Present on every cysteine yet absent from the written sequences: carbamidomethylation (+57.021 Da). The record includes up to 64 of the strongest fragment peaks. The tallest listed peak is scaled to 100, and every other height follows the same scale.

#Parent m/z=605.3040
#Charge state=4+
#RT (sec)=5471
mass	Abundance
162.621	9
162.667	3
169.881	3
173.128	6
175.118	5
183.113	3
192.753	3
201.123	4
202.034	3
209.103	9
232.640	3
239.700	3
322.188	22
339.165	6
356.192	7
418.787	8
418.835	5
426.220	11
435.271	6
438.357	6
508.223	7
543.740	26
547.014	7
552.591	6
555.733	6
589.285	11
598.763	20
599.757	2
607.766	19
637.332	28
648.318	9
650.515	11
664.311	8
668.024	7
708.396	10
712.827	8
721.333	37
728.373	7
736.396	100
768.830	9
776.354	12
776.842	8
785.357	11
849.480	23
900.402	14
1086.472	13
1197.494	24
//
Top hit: AHLLSDVIQNLQADSSHYHNR [very strong]
Modified residues: none
Share of listed intensity explained: 78%
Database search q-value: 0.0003
Protein match: m7GpppX diphosphatase (dcps, A0A6P6Q9C7)
Protein positions: 276-296
Annotated peaks: 173.13 is internal-LS-CO, 175.12 is y1, 183.11 is internal-LS-H2O, 201.12 is internal-LS, 209.10 is b2, 322.19 is b3, 356.19 is internal-IQN, 426.22 is y3, 435.27 is b4, 508.22 is y8(2+), 543.74 is y9(2+), 589.29 is y4, 598.76 is y10-H2O(2+), 607.77 is y10(2+), 637.33 is b6, 664.31 is y11(2+), 712.83 is y12-NH3(2+), 721.33 is y12(2+), 736.40 is b7, 776.35 is y13-H2O(2+), 776.84 is y13-NH3(2+), 785.36 is y13(2+), 849.48 is b8, 900.40 is y7, 1086.47 is y9, 1197.49 is y10-NH3

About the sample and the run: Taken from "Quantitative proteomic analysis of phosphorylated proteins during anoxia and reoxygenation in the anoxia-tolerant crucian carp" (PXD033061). The sample comes from Carassius carassius. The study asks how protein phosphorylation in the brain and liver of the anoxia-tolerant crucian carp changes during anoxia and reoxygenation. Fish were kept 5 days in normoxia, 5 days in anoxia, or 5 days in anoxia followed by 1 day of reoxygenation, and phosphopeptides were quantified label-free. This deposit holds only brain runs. Conditions of this sample: material: brain; extract: phosphopeptides (TiO2 enrichment). Peptides were produced with trypsin as the protease. Measured on Q Exactive.